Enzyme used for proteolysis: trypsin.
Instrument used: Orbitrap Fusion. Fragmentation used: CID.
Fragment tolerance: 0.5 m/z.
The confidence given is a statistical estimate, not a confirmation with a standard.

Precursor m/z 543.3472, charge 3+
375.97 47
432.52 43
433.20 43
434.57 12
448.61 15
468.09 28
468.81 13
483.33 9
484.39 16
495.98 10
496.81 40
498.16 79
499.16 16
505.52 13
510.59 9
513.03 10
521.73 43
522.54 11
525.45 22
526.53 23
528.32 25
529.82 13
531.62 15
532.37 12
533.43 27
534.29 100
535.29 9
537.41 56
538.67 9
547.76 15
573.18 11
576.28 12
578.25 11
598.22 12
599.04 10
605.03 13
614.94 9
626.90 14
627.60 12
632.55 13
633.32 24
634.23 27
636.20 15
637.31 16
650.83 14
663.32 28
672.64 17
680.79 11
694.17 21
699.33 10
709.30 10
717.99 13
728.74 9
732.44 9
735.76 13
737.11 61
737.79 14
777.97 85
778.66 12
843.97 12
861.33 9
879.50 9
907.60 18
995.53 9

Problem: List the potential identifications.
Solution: [+229.1629]-NRPLSVVVTGK[+229.1629]
Conf.: 98%

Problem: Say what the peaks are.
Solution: y1 +K[+229.1629] at 375.97, y2 +G at 433.20, y3 +T at 534.29, y4 +V at 633.32, y5 +V at 732.44, b6++ at 448.61, b7 +V at 995.53, b7++ at 498.16, b8++ +V at 547.76, b9++ +T at 598.22, b10++ +G at 626.90, prec-H2O+++ at 537.41, y3 iso1 at 535.29

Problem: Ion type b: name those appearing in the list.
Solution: b6, b7, b8, b9 and b10.

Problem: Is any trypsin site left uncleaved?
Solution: Missed sites: 0.

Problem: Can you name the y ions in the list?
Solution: y1, y2, y3, y4 and y5.